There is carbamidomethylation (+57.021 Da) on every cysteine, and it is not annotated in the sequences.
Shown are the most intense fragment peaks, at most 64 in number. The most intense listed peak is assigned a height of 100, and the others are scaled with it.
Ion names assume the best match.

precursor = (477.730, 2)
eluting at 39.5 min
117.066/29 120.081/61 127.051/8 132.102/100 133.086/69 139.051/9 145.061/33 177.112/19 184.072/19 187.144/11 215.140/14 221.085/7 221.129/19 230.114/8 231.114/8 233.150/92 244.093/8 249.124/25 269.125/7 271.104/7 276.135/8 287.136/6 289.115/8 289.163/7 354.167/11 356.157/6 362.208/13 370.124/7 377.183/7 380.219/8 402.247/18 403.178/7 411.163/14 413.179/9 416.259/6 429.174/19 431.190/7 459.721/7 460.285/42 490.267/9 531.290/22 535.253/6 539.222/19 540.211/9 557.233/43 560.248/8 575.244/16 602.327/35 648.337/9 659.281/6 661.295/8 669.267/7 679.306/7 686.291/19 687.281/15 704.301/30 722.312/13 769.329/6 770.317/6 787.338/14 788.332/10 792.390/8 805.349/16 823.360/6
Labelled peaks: a2 at 117.066, Imm-F at 120.081, b2-H2O at 127.051, y1 at 132.102, b2 at 145.061, b3-H2O at 184.072, y2-H2O at 215.140, FT-CO internal at 221.129, TQ internal at 230.114, FT-H2O internal at 231.114, y2 at 233.150, FT internal at 249.124, GTQ-H2O internal at 269.125, b4-H2O at 271.104, QF internal at 276.135, GTQ internal at 287.136, b4 at 289.115, y3-H2O at 362.208, TQF internal at 377.183, y3 at 380.219, b6-H2O at 429.174, y4-H2O at 490.267, b7-H2O at 557.233, b7 at 575.244, y6-H2O at 648.337, b8-H2O at 704.301, b8 at 722.312, y8-H2O at 792.390, b9-H2O at 805.349, b9 at 823.360
Putative peptide: GSGSGTQFTL
Probability correct: 99%
Elemental formula: C40H63N11O16
Calculated monoisotopic mass: 953.4454 Da
Matched intensity: 59%
Bond coverage: 5 of 9
Measured neutral mass: 953.445 Da
Peptide ends: one end was not made by the enzyme
Stretches of unproven order: G1-S2, G3-S4, G5-Q7

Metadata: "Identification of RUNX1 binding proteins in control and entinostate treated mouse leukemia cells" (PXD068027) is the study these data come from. Species of origin: Mus musculus. Peptides were generated by digestion with trypsin. Spectra were acquired by HCD fragmentation; the instrument was Orbitrap Fusion Lumos.